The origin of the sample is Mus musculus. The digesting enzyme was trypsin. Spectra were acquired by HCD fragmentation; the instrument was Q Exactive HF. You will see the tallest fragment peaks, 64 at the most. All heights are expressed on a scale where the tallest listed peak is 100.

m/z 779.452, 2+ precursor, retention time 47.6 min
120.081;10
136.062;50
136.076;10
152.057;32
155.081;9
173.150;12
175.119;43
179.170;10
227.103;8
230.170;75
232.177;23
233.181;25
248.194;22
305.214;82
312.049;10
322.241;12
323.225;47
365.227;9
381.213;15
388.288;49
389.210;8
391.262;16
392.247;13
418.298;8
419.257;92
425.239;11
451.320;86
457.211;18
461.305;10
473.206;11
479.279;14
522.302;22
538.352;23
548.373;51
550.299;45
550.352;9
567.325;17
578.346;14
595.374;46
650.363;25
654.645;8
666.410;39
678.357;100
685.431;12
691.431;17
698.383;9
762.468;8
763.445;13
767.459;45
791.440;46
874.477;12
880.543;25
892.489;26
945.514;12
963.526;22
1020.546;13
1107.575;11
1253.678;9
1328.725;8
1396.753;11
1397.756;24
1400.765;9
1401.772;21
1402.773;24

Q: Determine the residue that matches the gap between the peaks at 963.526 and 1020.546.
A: Taking the difference yields 57.020, in agreement with glycine (G), residue mass 57.021.

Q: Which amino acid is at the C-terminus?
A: K (lysine).

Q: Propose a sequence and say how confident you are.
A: (+304.21)-NMQLTAGSK(+304.21)
Confidence: 99%
Other contenders: none close

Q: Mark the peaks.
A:
305.214	intact tag
391.262	a(1)+
419.257	b(1)+
451.320	y(1)+
522.302	a(2)+
538.352	y(2)+
550.299	b(2)+
578.346	y(3)-NH3+
595.374	y(3)+
650.363	a(3)+
666.410	y(4)+
678.357	b(3)+
763.445	a(4)+
767.459	y(5)+
791.440	b(4)+
874.477	b(5)-H2O+
880.543	y(6)+
892.489	b(5)+
945.514	b(6)-H2O+
963.526	b(6)+
1020.546	b(7)+
1107.575	b(8)+

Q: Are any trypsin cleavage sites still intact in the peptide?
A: No missed sites.

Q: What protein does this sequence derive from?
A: Pre-mRNA-splicing factor SPF27 (Bcas2, Q9D287), residues 169 to 177.

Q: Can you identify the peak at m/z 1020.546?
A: At m/z 1020.546: b(7)+, corresponding to the first 7 residues (NMQLTAG), charge 1+.

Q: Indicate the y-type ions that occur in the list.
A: y1, y2, y3, y4, y5 and y6.